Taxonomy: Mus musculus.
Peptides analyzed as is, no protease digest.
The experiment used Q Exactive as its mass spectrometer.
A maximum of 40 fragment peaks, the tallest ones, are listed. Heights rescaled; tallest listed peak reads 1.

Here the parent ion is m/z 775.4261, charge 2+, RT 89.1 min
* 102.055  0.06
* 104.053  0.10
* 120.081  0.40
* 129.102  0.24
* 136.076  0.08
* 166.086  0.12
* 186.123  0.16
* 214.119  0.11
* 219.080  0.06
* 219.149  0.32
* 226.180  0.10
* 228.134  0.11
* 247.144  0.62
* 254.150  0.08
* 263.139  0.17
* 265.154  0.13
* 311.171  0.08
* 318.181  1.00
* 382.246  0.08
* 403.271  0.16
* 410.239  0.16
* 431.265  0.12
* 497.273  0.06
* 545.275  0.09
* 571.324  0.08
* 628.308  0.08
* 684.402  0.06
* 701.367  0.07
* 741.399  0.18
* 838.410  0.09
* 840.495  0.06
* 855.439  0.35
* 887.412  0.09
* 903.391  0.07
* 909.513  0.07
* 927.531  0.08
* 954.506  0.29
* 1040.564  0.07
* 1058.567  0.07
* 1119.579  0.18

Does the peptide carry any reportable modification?
No, none to report.

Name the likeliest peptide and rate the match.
{"FVALPGVGVSMLNVF": "99%"}

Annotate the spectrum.
104.053,imm(M)
120.081,imm(F)
166.086,y1
186.123,internal NV-CO
214.119,internal NV
219.080,internal SM
219.149,a2
228.134,internal LN
247.144,b2
254.150,internal PGV
265.154,y2
311.171,internal PGVG
318.181,b3
403.271,a4
410.239,internal PGVGV
431.265,b4
497.273,internal PGVGVS
684.402,b7
840.495,b9
909.513,b10-H2O
927.531,b10
1040.564,b11-H2O
1058.567,b11
1119.579,y11

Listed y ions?
y1, y2 and y11.